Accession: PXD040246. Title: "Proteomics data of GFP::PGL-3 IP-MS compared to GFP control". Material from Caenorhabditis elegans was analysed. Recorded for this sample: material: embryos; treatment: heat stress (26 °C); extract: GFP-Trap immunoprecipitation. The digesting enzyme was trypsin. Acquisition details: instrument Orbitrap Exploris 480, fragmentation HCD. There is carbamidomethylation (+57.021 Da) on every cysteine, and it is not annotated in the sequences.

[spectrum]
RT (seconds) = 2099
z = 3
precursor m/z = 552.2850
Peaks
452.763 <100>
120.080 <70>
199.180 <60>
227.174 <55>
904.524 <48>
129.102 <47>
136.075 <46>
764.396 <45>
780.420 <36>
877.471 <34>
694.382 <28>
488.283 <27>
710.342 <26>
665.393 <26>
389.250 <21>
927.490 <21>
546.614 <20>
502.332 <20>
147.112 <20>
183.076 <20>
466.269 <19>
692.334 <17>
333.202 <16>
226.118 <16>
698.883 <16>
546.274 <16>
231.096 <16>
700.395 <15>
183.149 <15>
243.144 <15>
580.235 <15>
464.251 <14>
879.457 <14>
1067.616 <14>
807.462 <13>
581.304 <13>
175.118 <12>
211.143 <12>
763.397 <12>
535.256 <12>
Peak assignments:
y1 +K 147.112
y3 +NK 389.250
y4 +L 502.332
y5 +Y 665.393
y5++ 333.202
y6 +D 780.420
y7 +F 927.490
y7++ 464.251
y11++ 698.883
y12++ +E 763.397
y1-H2O 129.102
b6-H2O 710.342
a2 231.096
precursor-H2O+++ 546.274
precursor-NH3+++ 546.614
immonium F 120.080
immonium Y 136.075
Best match: EENNKLFDYLNKK, probability 0.99
Mods: none
Elemental formula: C74H115N19O24
Precursor error: -1.8 ppm
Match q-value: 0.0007
Observed mass: 1653.833 Da